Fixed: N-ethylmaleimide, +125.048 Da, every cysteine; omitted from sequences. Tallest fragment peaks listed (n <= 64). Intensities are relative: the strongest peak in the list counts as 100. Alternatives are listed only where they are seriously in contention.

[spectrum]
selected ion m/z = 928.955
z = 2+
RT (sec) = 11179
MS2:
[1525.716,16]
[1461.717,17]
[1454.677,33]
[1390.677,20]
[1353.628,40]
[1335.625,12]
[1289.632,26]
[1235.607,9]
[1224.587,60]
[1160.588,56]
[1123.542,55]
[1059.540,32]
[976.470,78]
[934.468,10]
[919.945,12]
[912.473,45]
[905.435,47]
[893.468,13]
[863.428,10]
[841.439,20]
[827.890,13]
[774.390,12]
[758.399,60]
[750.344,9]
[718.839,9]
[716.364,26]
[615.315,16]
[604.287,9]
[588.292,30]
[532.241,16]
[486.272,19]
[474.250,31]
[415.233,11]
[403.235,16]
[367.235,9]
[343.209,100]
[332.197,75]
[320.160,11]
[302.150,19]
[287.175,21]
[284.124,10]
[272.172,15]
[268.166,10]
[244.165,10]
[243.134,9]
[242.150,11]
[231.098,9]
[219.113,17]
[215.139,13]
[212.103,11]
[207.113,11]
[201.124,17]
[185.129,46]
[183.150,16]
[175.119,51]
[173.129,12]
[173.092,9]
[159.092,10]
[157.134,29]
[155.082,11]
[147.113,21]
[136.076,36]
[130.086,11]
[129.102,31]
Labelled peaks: 155.08 [int AT-H2O] | 157.13 [a2] | 173.09 [int AT] | 175.12 [y1] | 185.13 [b2] | 219.11 [int FA] | 231.10 [int TE] | 302.15 [int FAT-H2O] | 320.16 [int FAT] | 332.20 [b3] | 343.21 [y3] | 403.24 [b4] | 474.25 [y4] | 486.27 [b5-H2O] | 588.29 [y5] | 604.29 [y11-NH3++] | 615.32 [b6-H2O] | 716.36 [b7-H2O] | 718.84 [y13-H2O++] | 758.40 [y7] | 827.89 [y15-H2O++] | 841.44 [y8-CH4SO] | 863.43 [b8-H2O] | 905.44 [y8] | 912.47 [y9-CH4SO] | 919.95 [p-H2O++] | 934.47 [b9-H2O] | 976.47 [y9] | 1059.54 [y10-CH4SO] | 1123.54 [y10] | 1160.59 [y11-CH4SO] | 1224.59 [y11] | 1289.63 [y12-CH4SO] | 1335.63 [y12-H2O] | 1353.63 [y12] | 1390.68 [y13-CH4SO] | 1454.68 [y13] | 1461.72 [y14-CH4SO] | 1525.72 [y14]
Potential peptides: {"ALFATETFAM[Oxidation]GLNMPAR": "secure"}
PTMs: oxidation on M10 | Calculated mass: 1855.8961 Da | Cleavages seen: 13 of 16 | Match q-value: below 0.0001 | Organism: Drosophila melanogaster | Measured neutral mass: 1855.895 Da

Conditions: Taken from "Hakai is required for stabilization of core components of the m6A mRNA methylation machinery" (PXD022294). The sample analysed here came from Drosophila melanogaster. Conditions of this sample: strain: S2R+; material: cells; genotype: control knockdown (lacZ dsRNA). The protease used was trypsin. Instrument: Q Exactive Plus (fragmentation by HCD).